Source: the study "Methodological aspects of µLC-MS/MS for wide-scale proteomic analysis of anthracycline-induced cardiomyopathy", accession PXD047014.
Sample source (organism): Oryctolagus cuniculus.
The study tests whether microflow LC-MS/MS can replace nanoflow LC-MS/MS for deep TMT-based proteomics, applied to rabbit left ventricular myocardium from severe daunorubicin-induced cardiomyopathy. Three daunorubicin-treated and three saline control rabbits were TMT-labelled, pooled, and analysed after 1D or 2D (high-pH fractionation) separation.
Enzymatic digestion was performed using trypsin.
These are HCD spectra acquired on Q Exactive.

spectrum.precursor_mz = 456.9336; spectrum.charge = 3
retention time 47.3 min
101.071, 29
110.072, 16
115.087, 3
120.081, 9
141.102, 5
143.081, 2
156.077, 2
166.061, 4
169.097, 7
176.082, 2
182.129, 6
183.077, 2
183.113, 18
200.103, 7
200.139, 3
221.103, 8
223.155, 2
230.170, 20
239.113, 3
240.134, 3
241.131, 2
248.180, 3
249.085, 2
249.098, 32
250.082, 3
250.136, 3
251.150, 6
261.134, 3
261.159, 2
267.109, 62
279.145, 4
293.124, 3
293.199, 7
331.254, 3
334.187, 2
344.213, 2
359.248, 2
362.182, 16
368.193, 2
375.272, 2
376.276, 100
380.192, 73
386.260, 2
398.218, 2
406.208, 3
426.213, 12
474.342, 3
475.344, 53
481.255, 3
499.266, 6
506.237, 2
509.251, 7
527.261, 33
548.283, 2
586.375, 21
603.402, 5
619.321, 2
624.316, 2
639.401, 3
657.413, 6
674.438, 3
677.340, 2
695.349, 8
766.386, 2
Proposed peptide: EHLFPAAQVK(+229.16)
Certainty: 99%
Other candidates: none in contention
Elemental formula: C61[13C]4H102N15[15N]O16
Monoisotopic mass: 1367.7764 Da
Bond coverage: 8 of 9
Protein match: Short-chain specific acyl-CoA dehydrogenase, mitochondrial (ACADS, A0A5F9C8K0)
Species: Oryctolagus cuniculus
Observed mass: 1367.779 Da
Peak assignments:
immonium Q	101.071
immonium H	110.072
internal-AA-CO	115.087
immonium F	120.081
internal-PA-CO	141.102
internal-AA	143.081
internal-PA	169.097
internal-AQ	200.103
internal-HL-CO	223.155
cleaved tag	230.170
a2+	239.113
internal-PAA	240.134
b2-H2O+	249.098
internal-HL	251.150
internal-LF	261.159
b2+	267.109
y1-NH3+	359.248
b3-H2O+	362.182
internal-PAAQ	368.193
y1+	376.276
b3+	380.192
internal-HLF	398.218
y2+	475.344
a4+	499.266
b4-H2O+	509.251
b4+	527.261
y3-NH3+	586.375
y3+	603.402
b5+	624.316
y4-NH3+	657.413
y4+	674.438
b6-H2O+	677.340
b6+	695.349
b7+	766.386